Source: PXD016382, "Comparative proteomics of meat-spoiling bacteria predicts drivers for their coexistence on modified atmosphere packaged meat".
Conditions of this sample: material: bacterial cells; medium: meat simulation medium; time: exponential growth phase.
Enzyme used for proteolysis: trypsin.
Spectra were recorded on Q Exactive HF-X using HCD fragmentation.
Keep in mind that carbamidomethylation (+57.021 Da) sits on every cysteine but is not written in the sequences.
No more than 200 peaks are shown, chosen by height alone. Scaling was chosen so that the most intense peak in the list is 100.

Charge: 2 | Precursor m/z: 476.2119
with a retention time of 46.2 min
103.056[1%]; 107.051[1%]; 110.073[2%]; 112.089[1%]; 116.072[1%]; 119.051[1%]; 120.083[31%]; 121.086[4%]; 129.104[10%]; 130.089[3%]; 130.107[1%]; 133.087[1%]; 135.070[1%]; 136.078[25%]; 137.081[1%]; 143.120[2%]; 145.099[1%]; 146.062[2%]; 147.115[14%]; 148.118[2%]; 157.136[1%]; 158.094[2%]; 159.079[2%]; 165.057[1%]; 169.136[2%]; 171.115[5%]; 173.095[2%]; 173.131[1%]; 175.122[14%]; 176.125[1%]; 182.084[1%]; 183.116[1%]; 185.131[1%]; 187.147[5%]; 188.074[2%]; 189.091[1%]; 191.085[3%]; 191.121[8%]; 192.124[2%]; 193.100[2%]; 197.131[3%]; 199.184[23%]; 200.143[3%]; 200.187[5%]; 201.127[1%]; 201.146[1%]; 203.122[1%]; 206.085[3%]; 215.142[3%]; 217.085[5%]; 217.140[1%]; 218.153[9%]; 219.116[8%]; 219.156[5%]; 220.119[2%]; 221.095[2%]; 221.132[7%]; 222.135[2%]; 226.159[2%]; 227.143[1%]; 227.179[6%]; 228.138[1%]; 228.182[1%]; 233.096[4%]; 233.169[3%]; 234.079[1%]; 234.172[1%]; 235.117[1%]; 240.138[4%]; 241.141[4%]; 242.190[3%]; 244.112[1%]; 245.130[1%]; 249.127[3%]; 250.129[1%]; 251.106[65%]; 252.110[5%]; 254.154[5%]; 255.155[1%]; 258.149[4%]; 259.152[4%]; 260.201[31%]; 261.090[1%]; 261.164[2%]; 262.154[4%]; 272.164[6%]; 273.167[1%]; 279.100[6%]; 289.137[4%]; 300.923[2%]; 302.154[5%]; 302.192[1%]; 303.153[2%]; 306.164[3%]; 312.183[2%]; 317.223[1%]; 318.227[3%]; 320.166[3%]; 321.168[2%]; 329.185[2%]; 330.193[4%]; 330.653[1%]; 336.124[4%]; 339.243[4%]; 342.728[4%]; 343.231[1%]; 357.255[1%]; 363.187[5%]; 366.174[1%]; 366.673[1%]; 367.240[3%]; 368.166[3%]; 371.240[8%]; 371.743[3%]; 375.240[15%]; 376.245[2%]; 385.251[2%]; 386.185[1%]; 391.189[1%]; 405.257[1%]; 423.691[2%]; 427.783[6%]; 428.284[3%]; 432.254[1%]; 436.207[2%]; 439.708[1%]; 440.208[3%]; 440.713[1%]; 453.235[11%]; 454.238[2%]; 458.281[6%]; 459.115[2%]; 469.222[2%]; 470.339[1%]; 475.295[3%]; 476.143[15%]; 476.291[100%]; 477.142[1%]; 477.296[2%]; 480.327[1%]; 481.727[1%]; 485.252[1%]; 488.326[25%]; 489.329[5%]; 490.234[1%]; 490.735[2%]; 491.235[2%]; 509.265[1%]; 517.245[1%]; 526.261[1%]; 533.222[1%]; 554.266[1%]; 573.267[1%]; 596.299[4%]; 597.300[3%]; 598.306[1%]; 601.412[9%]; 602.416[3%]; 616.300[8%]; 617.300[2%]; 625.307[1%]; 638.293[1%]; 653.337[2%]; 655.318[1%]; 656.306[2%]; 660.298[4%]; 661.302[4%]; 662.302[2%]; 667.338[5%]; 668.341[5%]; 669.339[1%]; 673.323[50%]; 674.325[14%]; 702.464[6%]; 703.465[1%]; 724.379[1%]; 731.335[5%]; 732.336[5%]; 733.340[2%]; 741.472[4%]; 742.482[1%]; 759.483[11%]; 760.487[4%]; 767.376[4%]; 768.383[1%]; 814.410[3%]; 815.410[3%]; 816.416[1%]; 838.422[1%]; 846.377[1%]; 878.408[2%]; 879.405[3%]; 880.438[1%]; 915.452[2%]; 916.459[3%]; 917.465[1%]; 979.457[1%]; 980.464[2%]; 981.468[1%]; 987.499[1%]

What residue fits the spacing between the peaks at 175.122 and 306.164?
Measured gap 131.042 versus residue mass 131.040: a match to methionine (M).

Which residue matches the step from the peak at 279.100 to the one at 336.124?
Taking the difference yields 57.024, in agreement with glycine (G), residue mass 57.021.

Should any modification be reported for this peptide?
No modifications to list.

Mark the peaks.
175.122 y1 +R
306.164 y2 +M
453.235 y3 +F
616.300 y4 +Y
673.323 y5 +G
279.100 b2 +DY
336.124 b3 +G
158.094 y1-NH3
289.137 y2-NH3
436.207 y3-NH3
261.090 b2-H2O
251.106 a2
368.166 int(GYF)
112.089 immonium R-NH3
120.083 immonium F
136.078 immonium Y
121.086 immonium F M+1
137.081 immonium Y M+1
176.125 y1 M+1
252.110 a2 M+1
454.238 y3 M+1
617.300 y4 M+1
674.325 y5 M+1

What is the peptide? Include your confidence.
DYGYFMR
Probability: 99%
Probable second peptide in the scan: IIFATFASNM[Oxidation]HR/3 at m/z 475.25, with b2 227.179, y2 312.183, y4 573.267, y5 660.298, y6 731.335, y7 878.408, y8 979.457